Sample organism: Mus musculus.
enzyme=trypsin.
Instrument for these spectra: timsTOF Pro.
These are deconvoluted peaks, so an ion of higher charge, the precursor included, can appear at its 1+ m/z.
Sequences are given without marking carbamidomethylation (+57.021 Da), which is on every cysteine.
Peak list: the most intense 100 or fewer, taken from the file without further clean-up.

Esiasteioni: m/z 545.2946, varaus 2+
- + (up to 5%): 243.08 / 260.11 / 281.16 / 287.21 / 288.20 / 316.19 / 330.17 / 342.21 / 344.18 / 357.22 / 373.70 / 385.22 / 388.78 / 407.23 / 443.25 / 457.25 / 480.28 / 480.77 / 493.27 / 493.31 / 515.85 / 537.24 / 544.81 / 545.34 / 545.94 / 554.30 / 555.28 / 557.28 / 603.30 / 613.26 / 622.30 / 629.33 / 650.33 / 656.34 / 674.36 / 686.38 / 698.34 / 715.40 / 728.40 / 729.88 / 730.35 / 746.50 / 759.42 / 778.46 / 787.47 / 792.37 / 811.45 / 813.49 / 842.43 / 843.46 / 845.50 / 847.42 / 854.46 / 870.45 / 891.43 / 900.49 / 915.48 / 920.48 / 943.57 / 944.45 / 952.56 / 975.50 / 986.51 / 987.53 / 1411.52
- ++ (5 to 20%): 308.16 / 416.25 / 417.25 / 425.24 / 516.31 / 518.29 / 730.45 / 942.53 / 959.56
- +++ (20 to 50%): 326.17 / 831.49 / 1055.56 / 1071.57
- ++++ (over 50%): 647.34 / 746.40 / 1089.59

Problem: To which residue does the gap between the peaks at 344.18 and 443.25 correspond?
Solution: The peaks are 99.07 apart, matching valine (V) with residue mass 99.07.

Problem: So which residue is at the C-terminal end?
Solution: R (arginine).

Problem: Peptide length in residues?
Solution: Residues: 8.

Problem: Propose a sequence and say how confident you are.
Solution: EK[hydroxyisobutyryl]VETELR, probability 90%

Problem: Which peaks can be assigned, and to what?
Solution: y2 = 288.20, y3 = 417.25, y4 = 518.29, y5 = 647.34, y6 = 746.40, y6 2+ = 373.70, y7 2+ = 480.77, b2 = 344.18, b3 = 443.25, b7 = 915.48, y5-H2O = 629.33, y6-H2O = 728.40, y7-H2O = 942.53, b2-H2O = 326.17, b3-H2O = 425.24

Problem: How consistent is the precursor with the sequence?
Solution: From the calculated m/z, 545.2930, an error of +3.0 ppm follows.

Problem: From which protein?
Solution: 14-3-3 protein sigma (Sfn, O70456), residues 86 to 93.

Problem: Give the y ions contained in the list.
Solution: y2, y3, y4, y5, y6 and y7.

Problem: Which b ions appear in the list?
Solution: b2, b3 and b7.